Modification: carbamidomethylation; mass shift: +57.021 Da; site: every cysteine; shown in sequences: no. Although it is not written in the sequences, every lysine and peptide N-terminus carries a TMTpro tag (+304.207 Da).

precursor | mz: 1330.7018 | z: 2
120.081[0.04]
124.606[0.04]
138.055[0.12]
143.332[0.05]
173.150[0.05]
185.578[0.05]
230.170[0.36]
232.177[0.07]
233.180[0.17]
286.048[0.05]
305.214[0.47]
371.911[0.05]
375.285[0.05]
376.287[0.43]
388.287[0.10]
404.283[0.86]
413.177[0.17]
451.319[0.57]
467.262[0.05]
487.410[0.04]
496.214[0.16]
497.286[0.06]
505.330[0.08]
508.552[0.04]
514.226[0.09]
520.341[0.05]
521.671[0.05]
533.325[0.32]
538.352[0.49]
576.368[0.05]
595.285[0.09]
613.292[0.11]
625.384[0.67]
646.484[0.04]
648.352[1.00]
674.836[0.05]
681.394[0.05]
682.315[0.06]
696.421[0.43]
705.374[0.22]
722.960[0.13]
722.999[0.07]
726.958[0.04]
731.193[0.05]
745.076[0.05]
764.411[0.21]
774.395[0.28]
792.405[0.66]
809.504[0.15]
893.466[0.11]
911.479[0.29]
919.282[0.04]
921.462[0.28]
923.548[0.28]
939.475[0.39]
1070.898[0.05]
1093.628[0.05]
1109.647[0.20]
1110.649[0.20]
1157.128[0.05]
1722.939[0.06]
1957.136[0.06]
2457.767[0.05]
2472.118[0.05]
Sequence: VEDGSFPSGGNTVSVNLASSK
Est. probability: 99%
PTMs: only the fixed ones
Molecular formula: C102[13C]14H188N26[15N]4O40
Error: -2.2 ppm
Intensity explained: 75%
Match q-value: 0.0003
Protein match: ENAH, actin regulator (Enah, A0A8I6GMP8)
Neutral mass: 2659.389 Da
Stretches of unproven order: P7-V13, S14-V15
Fragment ions: 120.081 (imm. F) | 305.214 (tag ion) | 376.287 (a1) | 404.283 (b1) | 413.177 (internal-PSGGN) | 451.319 (y1) | 505.330 (a2) | 514.226 (internal-PSGGNT) | 520.341 (y2-H2O) | 533.325 (b2) | 538.352 (y2) | 625.384 (y3) | 648.352 (b3) | 696.421 (y4) | 705.374 (b4) | 764.411 (a5) | 774.395 (b5-H2O) | 792.405 (b5) | 809.504 (y5) | 911.479 (a6) | 921.462 (b6-H2O) | 923.548 (y6) | 939.475 (b6) | 1109.647 (y8) | 1110.649 (y8 M+1)

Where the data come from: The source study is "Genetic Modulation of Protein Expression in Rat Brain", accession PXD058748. Sample from Rattus norvegicus. Sample conditions: material: whole brain. Proteins were digested with trypsin. For these measurements the instrument was Orbitrap Fusion and fragmentation was done by HCD.